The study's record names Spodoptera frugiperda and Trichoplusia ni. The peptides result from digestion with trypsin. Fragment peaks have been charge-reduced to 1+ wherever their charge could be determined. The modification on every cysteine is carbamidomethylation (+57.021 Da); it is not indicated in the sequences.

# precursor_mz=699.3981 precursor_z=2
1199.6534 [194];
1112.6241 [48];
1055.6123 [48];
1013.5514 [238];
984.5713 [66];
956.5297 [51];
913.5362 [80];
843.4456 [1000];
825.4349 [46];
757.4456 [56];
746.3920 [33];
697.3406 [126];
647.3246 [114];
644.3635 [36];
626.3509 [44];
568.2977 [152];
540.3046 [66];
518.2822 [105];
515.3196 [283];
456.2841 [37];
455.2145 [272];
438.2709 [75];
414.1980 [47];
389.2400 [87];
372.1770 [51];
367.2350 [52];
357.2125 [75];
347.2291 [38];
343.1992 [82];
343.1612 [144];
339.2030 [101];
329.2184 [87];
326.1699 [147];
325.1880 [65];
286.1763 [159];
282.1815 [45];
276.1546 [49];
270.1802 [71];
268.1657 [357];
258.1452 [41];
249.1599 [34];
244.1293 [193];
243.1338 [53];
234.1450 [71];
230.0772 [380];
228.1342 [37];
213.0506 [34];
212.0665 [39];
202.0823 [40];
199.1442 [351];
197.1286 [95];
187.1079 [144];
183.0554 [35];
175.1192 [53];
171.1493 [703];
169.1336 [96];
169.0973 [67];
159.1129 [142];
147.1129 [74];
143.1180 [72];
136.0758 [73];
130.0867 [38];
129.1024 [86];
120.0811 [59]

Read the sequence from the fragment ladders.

The neutral mass of the precursor (m/z 699.3981, 2+) is 1396.782 Da.

Starting from water plus a proton (19.018), the y series reads from the C-terminus:
y1 147.1129: +128.0951 = K
y2 276.1546: +129.0417 = E
y3 389.2400: +113.0854 = L/I
y4 518.2822: +129.0422 = E
y5 647.3246: +129.0424 = E
y6 746.3920: +99.0674 = V
y7 843.4456: +97.0536 = P
y8 956.5297: +113.0841 = L/I
y9 1013.5514: +57.0217 = G
y10 1112.6241: +99.0727 = V
y11 1199.6534: +87.0293 = S
Mass difference, last y ion to MH+: 198.14 = a mass that would fit V + V

b series, read from the N-terminus, beginning at a proton (1.007):
b2 199.1442: +198.1369 = a mass that would fit V + V
b3 286.1763: +87.0321 = S

From these steps alone: {198.1369}SVGLPVEELEK. I and L are not distinguished.

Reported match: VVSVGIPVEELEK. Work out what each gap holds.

198.1369 = VV (calculated 198.137)
Total: 1396.781 Da calculated, 1396.782 Da from the precursor.

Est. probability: 99%
Peaks accounted for:
147.1129 → y1
276.1546 → y2
389.2400 → y3
518.2822 → y4
647.3246 → y5
746.3920 → y6
843.4456 → y7
956.5297 → y8
1013.5514 → y9
1112.6241 → y10
1199.6534 → y11
199.1442 → b2
286.1763 → b3
129.1024 → y1-18
130.0867 → y1-17
258.1452 → y2-18
825.4349 → y7-18
268.1657 → b3-18
367.2350 → b4-18
171.1493 → a2
159.1129 → VS-28 internal
169.0973 → VS-18 internal
169.1336 → PV-28 internal
187.1079 → VS internal
197.1286 → PV internal
243.1338 → EL internal
244.1293 → SVG internal
270.1802 → VGI internal
326.1699 → PVE internal
343.1992 → VSVG internal
357.2125 → SVGI internal
372.1770 → EEL internal
455.2145 → PVEE internal
568.2977 → PVEEL internal
697.3406 → PVEELE internal